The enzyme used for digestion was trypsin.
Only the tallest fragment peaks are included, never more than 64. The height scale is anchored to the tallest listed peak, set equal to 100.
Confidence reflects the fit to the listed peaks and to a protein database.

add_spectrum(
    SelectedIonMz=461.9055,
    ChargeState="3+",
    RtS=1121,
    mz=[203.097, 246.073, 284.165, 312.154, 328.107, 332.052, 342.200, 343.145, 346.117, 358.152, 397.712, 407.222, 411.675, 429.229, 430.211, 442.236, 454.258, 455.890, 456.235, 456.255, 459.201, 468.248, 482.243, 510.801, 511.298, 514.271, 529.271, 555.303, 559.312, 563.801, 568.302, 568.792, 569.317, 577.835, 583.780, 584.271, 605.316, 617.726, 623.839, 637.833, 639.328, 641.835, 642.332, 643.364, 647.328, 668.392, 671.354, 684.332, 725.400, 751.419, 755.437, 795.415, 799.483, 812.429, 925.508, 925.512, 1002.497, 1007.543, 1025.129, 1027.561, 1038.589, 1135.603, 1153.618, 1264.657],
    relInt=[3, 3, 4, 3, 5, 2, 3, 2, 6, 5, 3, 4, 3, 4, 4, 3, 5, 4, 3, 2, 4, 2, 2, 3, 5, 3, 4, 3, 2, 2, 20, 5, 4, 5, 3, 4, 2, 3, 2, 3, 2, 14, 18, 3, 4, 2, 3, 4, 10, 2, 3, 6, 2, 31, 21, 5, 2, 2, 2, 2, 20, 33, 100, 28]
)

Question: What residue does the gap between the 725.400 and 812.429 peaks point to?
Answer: Gap 87.029: serine (S), residue mass 87.032.

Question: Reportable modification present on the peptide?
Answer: No, nothing to report.

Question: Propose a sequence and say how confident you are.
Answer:
* TEDLISGIRDHK	99%

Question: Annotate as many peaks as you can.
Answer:
284.165 → y2
555.303 → y4
725.400 → y6
812.429 → y7
925.512 → y8
1038.589 → y9
1153.618 → y10
641.835 → y11++
346.117 → b3
459.201 → b4
795.415 → y7-NH3
397.712 → y7-H2O++
454.258 → y8-H2O++
510.801 → y9-H2O++
511.298 → y9-NH3++
1135.603 → y10-H2O
568.302 → y10-H2O++
568.792 → y10-NH3++
1264.657 → y11-H2O
328.107 → b3-H2O
203.097 → a2
456.235 → prec-NH3+++
342.200 → DLI internal
429.229 → DLIS internal
442.236 → GIRD internal
642.332 → y11++ 13C